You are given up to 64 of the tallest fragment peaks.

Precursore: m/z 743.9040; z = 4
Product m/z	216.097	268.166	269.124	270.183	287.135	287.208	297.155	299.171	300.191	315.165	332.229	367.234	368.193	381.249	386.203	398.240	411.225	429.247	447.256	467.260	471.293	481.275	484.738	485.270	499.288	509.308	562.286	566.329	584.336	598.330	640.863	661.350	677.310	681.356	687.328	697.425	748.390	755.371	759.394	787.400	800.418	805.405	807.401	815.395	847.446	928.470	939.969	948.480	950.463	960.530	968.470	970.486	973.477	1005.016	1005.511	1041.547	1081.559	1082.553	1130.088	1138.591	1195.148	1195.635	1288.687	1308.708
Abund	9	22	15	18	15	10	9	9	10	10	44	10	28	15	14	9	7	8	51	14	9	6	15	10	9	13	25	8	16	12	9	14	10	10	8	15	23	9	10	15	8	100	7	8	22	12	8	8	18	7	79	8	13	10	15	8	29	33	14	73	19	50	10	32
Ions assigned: [(332.229, "y3 +GKK"), (447.256, "y4 +N(deam)"), (562.286, "y5 +D"), (661.350, "y6 +V"), (748.390, "y7 +S"), (805.405, "y8 +G"), (968.470, "y9 +Y"), (484.738, "y9²⁺"), (1081.559, "y10 +L"), (948.480, "y18²⁺"), (1005.016, "y19²⁺ +L"), (1138.591, "y22²⁺ +PGI"), (759.394, "y22³⁺"), (1195.148, "y23²⁺ +L"), (270.183, "b3 +VVA"), (398.240, "b4 +Q"), (485.270, "b5 +S"), (584.336, "b6 +V"), (697.425, "b7 +L"), (429.247, "y4-H2O"), (787.400, "y8-H2O"), (950.463, "y9-H2O"), (939.969, "y18-NH3²⁺"), (1130.088, "y22-NH3²⁺"), (467.260, "b5-H2O"), (566.329, "b6-H2O"), (216.097, "int(QS)"), (268.166, "int(LPG)"), (269.124, "int(AQS-H2O)"), (287.135, "int(AQS)"), (297.155, "int(QSV-H2O)"), (299.171, "int(VAQ)"), (300.191, "int(SVL)"), (315.165, "int(QSV)"), (367.234, "int(VLPG)"), (381.249, "int(LPGI)"), (386.203, "int(VAQS)"), (509.308, "int(PGILQ)"), (1005.511, "y19²⁺ 13C")]
Peptide call: VVAQSVLPGILQGDKSDALLYGSVDN(deam)GKK
Conf.: 0.95
Formula: C131H218N34O44 | Theoretical neutral mass: 2971.5866 Da | Precursor mass error: +0.1 ppm | Share of listed intensity explained: 70% | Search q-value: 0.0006 | Stretches of unproven order: V1-A3, P8-I10, Q12-L19, G27-K29

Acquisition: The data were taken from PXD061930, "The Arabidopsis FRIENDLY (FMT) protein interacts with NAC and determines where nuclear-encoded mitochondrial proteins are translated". The sample under study is from Arabidopsis thaliana. The sample: material: seedlings; time: 8 days growth, 6 h biotin labelling; medium: liquid medium; extract: streptavidin-purified biotinylated proteins, on-bead trypsin digest. The proteins underwent trypsin digestion. The instrument in this experiment was Q Exactive Plus.